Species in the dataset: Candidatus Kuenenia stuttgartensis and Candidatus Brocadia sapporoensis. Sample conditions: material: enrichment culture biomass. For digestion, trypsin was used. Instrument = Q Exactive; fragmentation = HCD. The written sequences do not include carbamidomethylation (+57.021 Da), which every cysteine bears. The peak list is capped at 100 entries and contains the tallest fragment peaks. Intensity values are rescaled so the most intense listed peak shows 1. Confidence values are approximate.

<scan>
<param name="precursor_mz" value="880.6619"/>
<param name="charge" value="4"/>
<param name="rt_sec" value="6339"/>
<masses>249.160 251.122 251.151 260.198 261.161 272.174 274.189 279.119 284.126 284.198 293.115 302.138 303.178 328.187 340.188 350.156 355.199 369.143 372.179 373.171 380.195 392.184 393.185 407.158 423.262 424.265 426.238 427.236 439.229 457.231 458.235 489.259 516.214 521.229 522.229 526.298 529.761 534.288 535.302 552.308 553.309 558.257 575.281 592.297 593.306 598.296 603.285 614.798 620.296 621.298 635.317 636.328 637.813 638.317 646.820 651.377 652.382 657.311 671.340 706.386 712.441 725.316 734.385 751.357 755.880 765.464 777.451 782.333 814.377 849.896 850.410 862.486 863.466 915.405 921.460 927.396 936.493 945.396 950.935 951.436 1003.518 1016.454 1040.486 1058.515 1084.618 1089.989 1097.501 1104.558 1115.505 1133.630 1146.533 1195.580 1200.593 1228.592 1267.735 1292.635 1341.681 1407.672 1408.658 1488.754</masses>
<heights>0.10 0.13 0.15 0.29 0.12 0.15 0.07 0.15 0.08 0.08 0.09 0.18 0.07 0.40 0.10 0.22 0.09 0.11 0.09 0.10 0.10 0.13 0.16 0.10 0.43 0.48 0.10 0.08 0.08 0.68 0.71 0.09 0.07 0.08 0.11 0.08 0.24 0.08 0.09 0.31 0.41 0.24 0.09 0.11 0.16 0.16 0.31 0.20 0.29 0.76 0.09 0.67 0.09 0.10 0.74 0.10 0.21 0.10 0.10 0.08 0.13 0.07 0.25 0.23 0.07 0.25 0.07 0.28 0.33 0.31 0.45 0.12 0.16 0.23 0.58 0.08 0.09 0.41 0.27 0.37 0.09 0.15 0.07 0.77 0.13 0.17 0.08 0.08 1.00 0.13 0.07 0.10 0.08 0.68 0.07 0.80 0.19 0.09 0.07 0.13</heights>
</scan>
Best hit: LHESEADYLGLIFMAMAGYDPHHAVDFWQR [near certain]
Modifications: none | Formula: C161H227N41O45S2 | Error: +0.2 ppm | Intensity explained: 52% | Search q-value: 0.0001 | Neutral mass: 3518.618 Da | Order not fixed by the main ion series: L1-H2, S4-D7, L9-G10, A15-M16, G18-Y19, A24-V25, Q29-R30
Labelled peaks: 251.122: FM-28 internal | 251.151: b2 | 261.161: IF internal | 279.119: FM internal | 284.198: LGL internal | 303.178: y2 | 350.156: FMA internal | 372.179: PHH internal | 380.195: b3 | 392.184: DYL internal | 407.158: AGYD internal | 489.259: y3 | 529.761: y8^2+ | 558.257: b10^2+ | 598.296: y9^2+ | 614.798: b11^2+ | 636.328: y4 | 637.813: y10-18^2+ | 638.317: y10-18^2+ isotope | 646.820: y10^2+ | 657.311: PHHAVD internal | 671.340: b12^2+ | 751.357: y5 | 782.333: b7 | 814.377: y13^2+ | 849.896: y14^2+ | 921.460: y7 | 927.396: b8-18 | 945.396: b8 | 950.935: y16^2+ | 951.436: y16^2+ isotope | 1016.454: y17^2+ | 1058.515: y8 | 1089.989: y18^2+ | 1097.501: b10-18 | 1115.505: b10 | 1146.533: y19^2+ | 1195.580: y9 | 1200.593: a11 | 1228.592: b11 | 1292.635: y10 | 1341.681: b12 | 1407.672: y11 | 1488.754: b13